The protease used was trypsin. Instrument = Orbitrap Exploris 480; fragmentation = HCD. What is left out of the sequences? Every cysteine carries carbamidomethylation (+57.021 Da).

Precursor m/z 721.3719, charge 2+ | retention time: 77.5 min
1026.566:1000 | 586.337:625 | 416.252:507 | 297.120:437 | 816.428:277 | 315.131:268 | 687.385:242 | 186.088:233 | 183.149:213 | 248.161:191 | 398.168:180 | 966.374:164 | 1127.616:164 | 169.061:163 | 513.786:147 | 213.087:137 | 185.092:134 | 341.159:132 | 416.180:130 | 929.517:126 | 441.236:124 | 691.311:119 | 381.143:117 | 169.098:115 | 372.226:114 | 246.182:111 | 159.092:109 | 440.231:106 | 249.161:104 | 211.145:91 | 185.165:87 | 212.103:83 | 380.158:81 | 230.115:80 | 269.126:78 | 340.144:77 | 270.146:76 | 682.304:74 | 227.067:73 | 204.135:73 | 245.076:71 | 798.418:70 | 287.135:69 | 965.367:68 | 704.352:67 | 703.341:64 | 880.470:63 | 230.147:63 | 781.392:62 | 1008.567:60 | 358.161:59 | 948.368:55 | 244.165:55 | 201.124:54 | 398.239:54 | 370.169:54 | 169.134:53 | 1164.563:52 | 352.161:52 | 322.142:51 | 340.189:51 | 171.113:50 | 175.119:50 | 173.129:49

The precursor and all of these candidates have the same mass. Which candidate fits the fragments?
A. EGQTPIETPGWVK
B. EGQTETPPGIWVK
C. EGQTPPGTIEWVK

Result: A, EGQTPIETPGWVK. The number of matched b and y ions is 10 for A, 6 for B and 7 for C.

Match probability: 0.99
Assigned peaks: 159.092 immonium W | 169.061 b2-H2O | 183.149 internal PI-CO | 186.088 internal GQ | 211.145 internal PI | 212.103 internal QT-H2O | 230.115 internal QT | 246.182 y2 | 287.135 a3 | 297.120 b3-H2O | 315.131 b3 | 340.189 internal PIE | 341.159 internal PGW | 398.168 b4-H2O | 416.180 b4 | 440.231 internal PGWV | 441.236 internal TPIE | 513.786 y9++ | 586.337 y5 | 687.385 y6 | 798.418 y7-H2O | 816.428 y7 | 929.517 y8 | 1026.566 y9 | 1127.616 y10